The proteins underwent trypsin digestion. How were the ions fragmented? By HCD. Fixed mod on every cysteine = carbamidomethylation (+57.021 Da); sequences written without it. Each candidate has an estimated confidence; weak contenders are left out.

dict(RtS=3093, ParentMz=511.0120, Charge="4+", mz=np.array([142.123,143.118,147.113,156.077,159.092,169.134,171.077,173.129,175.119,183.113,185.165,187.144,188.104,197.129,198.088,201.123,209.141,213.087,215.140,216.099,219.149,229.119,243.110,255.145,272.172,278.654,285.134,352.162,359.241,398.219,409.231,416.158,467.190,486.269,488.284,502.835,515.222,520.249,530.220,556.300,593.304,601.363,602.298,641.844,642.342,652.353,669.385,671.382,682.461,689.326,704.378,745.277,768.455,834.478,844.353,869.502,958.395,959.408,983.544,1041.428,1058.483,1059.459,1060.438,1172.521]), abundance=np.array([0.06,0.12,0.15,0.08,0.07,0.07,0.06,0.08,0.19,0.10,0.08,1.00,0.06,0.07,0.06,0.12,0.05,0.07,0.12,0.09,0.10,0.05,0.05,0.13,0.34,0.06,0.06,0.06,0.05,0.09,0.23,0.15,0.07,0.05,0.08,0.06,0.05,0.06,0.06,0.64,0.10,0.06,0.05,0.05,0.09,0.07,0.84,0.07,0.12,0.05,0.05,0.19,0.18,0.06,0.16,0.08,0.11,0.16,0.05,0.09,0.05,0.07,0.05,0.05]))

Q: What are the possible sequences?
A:
- TLYDHVDDVNTVIFHPR, 99%

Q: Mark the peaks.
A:
  173.129 int. TV-CO
  175.119 y1
  183.113 int. TV-H2O
  187.144 a2
  188.104 int. NT-CO
  197.129 b2-H2O
  198.088 int. NT-H2O
  201.123 int. TV
  215.140 b2
  216.099 int. NT
  255.145 y2-NH3
  272.172 y2
  278.654 y4^2
  285.134 int. FH
  352.162 int. DHV
  398.219 int. IFH
  409.231 y3
  416.158 int. YDH
  467.190 int. DHVD
  515.222 int. YDHV
  556.300 y4
  652.353 y5-NH3
  669.385 y5
  768.455 y6
  869.502 y7
  959.408 b8
  983.544 y8
  1058.483 b9
  1172.521 b10

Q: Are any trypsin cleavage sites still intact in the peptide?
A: No.

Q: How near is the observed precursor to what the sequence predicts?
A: theoretical_mz=511.0089; error=+6.1 ppm.

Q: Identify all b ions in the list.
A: b2, b8, b9 and b10.